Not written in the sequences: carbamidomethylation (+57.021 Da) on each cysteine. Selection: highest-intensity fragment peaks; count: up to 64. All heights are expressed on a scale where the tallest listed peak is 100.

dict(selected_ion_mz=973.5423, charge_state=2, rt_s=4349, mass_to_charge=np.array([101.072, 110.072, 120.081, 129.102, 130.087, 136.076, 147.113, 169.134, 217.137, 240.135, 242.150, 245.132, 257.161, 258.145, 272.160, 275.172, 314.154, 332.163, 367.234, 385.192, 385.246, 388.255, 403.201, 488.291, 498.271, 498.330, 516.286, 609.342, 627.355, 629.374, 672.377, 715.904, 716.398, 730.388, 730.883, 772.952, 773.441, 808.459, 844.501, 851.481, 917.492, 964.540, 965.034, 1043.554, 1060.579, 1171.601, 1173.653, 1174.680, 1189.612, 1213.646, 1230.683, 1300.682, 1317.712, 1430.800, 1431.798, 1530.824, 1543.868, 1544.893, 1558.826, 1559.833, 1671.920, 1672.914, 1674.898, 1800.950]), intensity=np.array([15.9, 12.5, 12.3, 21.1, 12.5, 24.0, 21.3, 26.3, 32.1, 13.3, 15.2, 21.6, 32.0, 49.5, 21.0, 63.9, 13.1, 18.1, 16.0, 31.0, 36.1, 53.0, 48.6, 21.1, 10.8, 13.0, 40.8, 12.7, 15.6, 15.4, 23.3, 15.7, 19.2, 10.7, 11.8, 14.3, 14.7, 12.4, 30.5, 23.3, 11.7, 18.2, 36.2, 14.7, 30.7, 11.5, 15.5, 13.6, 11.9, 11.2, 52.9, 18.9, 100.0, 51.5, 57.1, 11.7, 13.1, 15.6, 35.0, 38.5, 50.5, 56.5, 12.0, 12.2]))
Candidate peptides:
  LMSALLSGLTDRNSVIQK - 0.99
Elemental formula: C83H148N24O27S
Precursor mass error: +1.7 ppm
Share of listed intensity explained: 81%
Protein: Proteasome adapter and scaffold protein ECM29 (ECPAS, Q5VYK3)
Protein positions: 1401-1418
Species: Homo sapiens
Precursor neutral mass: 1945.070 Da
What each peak is:
- 101.072: imm Q
- 129.102: y1-H2O
- 130.087: y1-NH3
- 147.113: y1
- 217.137: a2
- 242.150: int. IQ
- 245.132: b2
- 257.161: y2-H2O
- 258.145: y2-NH3
- 272.160: int. SAL
- 275.172: y2
- 314.154: b3-H2O
- 332.163: b3
- 385.192: b4-H2O
- 385.246: int. SALL
- 388.255: y3
- 403.201: b4
- 488.291: a5
- 498.271: b5-H2O
- 516.286: b5
- 629.374: b6
- 715.904: y13++
- 716.398: b7
- 730.388: b14++
- 844.501: y7
- 851.481: y16++
- 964.540: precursor-H2O++
- 965.034: precursor-NH3++
- 1043.554: y9-NH3
- 1060.579: y9
- 1173.653: y10
- 1213.646: y11-NH3
- 1230.683: y11
- 1300.682: y12-NH3
- 1317.712: y12
- 1430.800: y13
- 1431.798: y13 iso1
- 1530.824: a15
- 1543.868: y14
- 1558.826: b15
- 1559.833: b15 iso1
- 1671.920: b16
- 1672.914: b16 iso1

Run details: Origin (species): Homo sapiens. Digest: trypsin. Fragmentation = HCD.